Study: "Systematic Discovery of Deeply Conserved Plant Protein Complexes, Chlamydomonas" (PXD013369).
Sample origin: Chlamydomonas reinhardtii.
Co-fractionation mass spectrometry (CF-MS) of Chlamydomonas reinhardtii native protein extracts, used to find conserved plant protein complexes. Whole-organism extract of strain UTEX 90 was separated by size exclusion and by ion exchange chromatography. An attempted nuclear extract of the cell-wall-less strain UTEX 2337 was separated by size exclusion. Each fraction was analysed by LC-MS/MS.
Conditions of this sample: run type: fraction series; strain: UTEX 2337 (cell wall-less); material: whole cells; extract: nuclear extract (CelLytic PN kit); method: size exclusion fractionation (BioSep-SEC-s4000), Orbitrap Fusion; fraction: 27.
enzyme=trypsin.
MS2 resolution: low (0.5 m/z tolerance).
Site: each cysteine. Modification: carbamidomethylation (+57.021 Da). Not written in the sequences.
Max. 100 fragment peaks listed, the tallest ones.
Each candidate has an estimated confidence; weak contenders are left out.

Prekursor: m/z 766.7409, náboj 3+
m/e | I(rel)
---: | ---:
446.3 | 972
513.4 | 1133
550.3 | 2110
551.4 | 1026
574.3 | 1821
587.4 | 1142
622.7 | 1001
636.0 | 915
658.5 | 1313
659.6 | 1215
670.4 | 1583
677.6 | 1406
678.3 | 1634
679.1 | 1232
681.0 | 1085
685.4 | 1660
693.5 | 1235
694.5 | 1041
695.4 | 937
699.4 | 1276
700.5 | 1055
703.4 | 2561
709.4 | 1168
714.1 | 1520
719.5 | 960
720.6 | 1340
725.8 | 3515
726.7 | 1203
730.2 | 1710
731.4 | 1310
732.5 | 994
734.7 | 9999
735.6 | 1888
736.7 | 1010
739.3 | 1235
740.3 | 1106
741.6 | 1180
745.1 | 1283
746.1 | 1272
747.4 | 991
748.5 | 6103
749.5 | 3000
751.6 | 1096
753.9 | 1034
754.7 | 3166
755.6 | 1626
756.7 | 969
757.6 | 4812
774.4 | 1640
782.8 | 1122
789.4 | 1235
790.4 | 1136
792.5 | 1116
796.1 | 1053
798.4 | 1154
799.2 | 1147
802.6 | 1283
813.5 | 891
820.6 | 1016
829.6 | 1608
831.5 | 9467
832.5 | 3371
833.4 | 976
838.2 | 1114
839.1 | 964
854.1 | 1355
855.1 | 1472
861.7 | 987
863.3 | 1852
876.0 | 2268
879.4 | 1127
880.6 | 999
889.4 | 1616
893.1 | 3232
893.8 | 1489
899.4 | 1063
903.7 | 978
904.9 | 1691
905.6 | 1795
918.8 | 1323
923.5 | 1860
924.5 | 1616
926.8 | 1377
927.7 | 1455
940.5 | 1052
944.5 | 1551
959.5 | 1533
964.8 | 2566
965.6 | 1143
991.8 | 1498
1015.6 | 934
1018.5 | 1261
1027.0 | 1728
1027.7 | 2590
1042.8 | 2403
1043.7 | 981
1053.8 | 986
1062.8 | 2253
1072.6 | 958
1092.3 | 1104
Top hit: DKLNAQVATLTAQLGAEQEAAR (99%)
PTMs: none | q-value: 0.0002 | Protein: Uncharacterized protein (CHLRE_06g255100v5, A0A2K3DMB8) | Location: 140-161 | Organism: Chlamydomonas reinhardtii | Observed mass: 2297.201 Da
Peaks accounted for:
y4 446.3
y5 574.3
y6 703.4
y7 774.4
y8 831.5
y9 944.5
y10 1072.6
y14^2+ 730.2
y21^2+ 1092.3
b6 670.4
b14^2+ 734.7
b16^2+ 798.4
b17^2+ 863.3
b19^2+ 991.8
b21^2+ 1062.8
y8 13C 832.5